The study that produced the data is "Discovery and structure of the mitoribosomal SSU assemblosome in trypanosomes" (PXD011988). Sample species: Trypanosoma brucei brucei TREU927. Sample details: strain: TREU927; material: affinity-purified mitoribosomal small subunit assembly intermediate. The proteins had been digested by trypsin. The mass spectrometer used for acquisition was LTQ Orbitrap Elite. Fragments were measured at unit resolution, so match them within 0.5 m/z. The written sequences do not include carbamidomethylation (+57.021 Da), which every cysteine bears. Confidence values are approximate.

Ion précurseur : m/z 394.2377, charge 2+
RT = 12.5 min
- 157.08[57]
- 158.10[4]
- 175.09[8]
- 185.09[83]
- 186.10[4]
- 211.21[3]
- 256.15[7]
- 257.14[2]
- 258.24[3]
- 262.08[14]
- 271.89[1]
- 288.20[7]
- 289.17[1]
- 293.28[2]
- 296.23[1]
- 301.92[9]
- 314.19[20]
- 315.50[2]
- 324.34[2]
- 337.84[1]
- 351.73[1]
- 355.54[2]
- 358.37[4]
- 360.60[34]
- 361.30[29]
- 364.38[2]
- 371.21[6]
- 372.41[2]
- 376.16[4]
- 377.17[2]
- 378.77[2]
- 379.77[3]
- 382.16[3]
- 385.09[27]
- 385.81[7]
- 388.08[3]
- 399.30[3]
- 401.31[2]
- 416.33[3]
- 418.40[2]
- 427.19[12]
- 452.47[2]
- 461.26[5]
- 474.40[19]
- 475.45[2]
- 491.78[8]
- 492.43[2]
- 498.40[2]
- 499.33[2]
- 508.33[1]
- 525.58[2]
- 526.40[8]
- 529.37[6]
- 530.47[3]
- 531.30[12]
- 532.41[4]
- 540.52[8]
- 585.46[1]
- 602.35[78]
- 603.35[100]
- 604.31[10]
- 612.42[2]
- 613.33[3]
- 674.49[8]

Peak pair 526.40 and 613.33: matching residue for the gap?
Spacing 86.93 -> serine (S), residue mass 87.03.

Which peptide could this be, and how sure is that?
LAELVSR
Match probability: 0.99

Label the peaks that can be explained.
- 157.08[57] a2 or y1-H2O
- 158.10[4] ?
- 175.09[8] y1
- 185.09[83] b2
- 186.10[4] ?
- 211.21[3] ?
- 256.15[7] ?
- 257.14[2] ?
- 258.24[3] ?
- 262.08[14] y2
- 271.89[1] ?
- 288.20[7] ?
- 289.17[1] ?
- 293.28[2] ?
- 296.23[1] ?
- 301.92[9] ?
- 314.19[20] b3
- 315.50[2] ?
- 324.34[2] ?
- 337.84[1] ?
- 351.73[1] ?
- 355.54[2] ?
- 358.37[4] ?
- 360.60[34] ?
- 361.30[29] y3
- 364.38[2] ?
- 371.21[6] ?
- 372.41[2] ?
- 376.16[4] ?
- 377.17[2] ?
- 378.77[2] ?
- 379.77[3] ?
- 382.16[3] ?
- 385.09[27] precursor-H2O++
- 385.81[7] ?
- 388.08[3] ?
- 399.30[3] ?
- 401.31[2] ?
- 416.33[3] ?
- 418.40[2] ?
- 427.19[12] b4
- 452.47[2] ?
- 461.26[5] ?
- 474.40[19] y4
- 475.45[2] y4 iso1
- 491.78[8] ?
- 492.43[2] ?
- 498.40[2] ?
- 499.33[2] ?
- 508.33[1] ?
- 525.58[2] ?
- 526.40[8] b5
- 529.37[6] ?
- 530.47[3] ?
- 531.30[12] ?
- 532.41[4] ?
- 540.52[8] ?
- 585.46[1] ?
- 602.35[78] ?
- 603.35[100] y5
- 604.31[10] y5 iso1
- 612.42[2] ?
- 613.33[3] b6
- 674.49[8] y6

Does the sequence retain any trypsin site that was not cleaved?
There are none.